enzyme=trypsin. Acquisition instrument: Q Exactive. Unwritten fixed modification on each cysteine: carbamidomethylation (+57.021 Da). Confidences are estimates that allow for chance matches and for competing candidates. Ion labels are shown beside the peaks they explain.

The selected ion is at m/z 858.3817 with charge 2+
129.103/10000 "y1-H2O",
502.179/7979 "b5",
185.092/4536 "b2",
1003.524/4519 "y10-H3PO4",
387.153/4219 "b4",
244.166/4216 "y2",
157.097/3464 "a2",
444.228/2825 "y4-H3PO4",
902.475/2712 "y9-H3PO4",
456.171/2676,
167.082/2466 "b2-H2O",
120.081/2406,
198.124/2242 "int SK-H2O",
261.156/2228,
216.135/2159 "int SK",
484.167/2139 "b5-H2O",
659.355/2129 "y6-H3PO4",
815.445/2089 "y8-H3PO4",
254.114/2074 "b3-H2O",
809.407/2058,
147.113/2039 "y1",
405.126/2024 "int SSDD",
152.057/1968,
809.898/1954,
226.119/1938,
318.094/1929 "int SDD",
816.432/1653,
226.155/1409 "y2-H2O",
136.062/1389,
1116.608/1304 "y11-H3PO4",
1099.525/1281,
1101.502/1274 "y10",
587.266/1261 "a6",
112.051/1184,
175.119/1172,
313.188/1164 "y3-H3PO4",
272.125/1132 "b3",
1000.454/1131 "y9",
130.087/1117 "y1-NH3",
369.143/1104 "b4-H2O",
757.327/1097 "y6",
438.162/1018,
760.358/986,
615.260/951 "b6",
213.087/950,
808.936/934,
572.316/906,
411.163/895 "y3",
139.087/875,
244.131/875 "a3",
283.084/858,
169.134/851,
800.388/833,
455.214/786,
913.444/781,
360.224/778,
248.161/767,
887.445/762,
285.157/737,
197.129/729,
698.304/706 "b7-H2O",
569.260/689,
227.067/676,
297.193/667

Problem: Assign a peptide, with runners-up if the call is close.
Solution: {"PSSDDITSGVSKMS(ph)PK": 0.99}